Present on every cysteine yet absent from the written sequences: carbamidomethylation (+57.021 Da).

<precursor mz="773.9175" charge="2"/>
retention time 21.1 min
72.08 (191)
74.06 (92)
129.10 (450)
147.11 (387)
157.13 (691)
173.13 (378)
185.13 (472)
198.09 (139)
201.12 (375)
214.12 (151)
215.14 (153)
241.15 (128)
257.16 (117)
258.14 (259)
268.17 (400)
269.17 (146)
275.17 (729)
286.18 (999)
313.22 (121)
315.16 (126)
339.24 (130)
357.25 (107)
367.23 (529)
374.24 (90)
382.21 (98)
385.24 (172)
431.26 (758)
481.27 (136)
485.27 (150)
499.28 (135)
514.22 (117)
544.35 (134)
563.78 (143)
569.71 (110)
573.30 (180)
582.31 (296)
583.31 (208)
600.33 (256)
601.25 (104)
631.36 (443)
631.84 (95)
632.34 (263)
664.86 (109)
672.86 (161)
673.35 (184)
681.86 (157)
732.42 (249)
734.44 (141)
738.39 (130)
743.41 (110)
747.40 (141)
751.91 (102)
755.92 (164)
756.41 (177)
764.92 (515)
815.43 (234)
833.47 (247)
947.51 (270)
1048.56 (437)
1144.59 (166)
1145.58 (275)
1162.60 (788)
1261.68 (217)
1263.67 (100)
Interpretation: ALTVNTNTTSLGVQK (0.99)
PTMs: none | Elemental formula: C65H115N19O24 | Monoisotopic mass: 1545.8362 Da | Precursor mass error: -10.2 ppm | Intensity explained: 79% | Backbone bonds with an ion: 12 of 14 | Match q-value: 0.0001 | Precursor neutral mass: 1545.820 Da | Residues the ladder does not order: A1-L2, T9-S10
Fragment annotation:
72.08  V immonium
74.06  T immonium
129.10  y1-H2O
147.11  y1
157.13  a2
173.13  int(TV-CO)
185.13  b2
201.12  int(TV)
214.12  int(VN)
215.14  int(LT)
257.16  y2-H2O
258.14  y2-NH3
268.17  b3-H2O
275.17  y2
286.18  b3
315.16  int(TVN)
357.25  a4
367.23  b4-H2O
374.24  y3
385.24  b4
431.26  y4
481.27  b5-H2O
499.28  b5
544.35  y5
573.30  y11-NH3++
582.31  b6-H2O
583.31  b6-NH3
600.33  b6
672.86  y13-H2O++
673.35  y13-NH3++
681.86  y13++
732.42  y7
764.92  precursor-H2O++
815.43  b8
833.47  y8
947.51  y9
1048.56  y10
1144.59  y11-H2O
1145.58  y11-NH3
1162.60  y11
1261.68  y12

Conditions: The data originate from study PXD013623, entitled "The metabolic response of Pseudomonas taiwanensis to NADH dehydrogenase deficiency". Taxon: Pseudomonas taiwanensis. The sample: strain: VLB120; material: cells. Peptides were produced with trypsin as the protease. The data come from 6550 iFunnel Q-TOF LC/MS.